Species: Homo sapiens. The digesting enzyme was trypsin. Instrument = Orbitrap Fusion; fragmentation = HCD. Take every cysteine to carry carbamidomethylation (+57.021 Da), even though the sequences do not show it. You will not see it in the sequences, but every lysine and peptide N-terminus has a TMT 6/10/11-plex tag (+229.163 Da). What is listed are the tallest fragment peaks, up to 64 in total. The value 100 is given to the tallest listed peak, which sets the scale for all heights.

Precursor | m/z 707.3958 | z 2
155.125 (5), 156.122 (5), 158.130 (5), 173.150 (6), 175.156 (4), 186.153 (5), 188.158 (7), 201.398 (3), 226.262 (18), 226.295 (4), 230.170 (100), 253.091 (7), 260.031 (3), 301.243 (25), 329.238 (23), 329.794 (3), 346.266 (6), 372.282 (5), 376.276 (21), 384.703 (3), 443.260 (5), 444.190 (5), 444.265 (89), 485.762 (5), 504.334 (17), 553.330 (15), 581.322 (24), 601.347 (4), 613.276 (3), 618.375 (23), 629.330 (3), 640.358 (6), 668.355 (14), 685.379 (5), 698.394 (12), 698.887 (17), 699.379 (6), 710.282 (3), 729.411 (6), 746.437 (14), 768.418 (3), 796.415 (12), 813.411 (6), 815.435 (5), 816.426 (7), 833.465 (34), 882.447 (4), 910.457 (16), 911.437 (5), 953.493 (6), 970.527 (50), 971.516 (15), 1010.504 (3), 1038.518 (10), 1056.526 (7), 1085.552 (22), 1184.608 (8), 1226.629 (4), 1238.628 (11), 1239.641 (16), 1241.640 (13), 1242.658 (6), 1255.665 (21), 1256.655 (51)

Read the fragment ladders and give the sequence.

The precursor at m/z 707.3958 with charge 2+ has a neutral mass of 1412.777 Da.

y-ion ladder, read starting at the C-terminus, from H2O plus a proton (19.018):
y1 376.276: +357.258 = K(+229.16)
y2 504.334: +128.058 = Q
y3 618.375: +114.041 = N
y4 746.437: +128.062 = Q
y5 833.465: +87.028 = S
y6 970.527: +137.062 = H
y7 1085.552: +115.025 = D
From the last y ion to the whole peptide (MH+): 328.23 = V with the terminal +229.16

b series, N-terminal end first, starting from the mass of a proton (1.007):
b1 329.238: +328.231 = V with the terminal +229.16
b2 444.265: +115.027 = D
b3 581.322: +137.057 = H
b4 668.355: +87.033 = S
b5 796.415: +128.060 = Q
b6 910.457: +114.042 = N
b7 1038.518: +128.061 = Q
Gap from the last b ion to MH+ - H2O: 357.26 = K(+229.16)

The spectrum matches VDHSQNQK, whose calculated mass is 1412.778 Da.

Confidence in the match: secure
Matched peaks: 376.276 y1 +K; 504.334 y2 +Q; 618.375 y3 +N; 746.437 y4 +Q; 833.465 y5 +S; 970.527 y6 +H; 485.762 y6^2+; 1085.552 y7 +D; 329.238 b1 +V; 444.265 b2 +D; 581.322 b3 +H; 668.355 b4 +S; 796.415 b5 +Q; 910.457 b6 +N; 1038.518 b7 +Q; 601.347 y3-NH3; 729.411 y4-NH3; 953.493 y6-NH3; 301.243 a1; 553.330 a3; 640.358 a4; 768.418 a5; 698.394 precursor-H2O^2+; 698.887 precursor-NH3^2+; 253.091 int. DH; 230.170 tag ion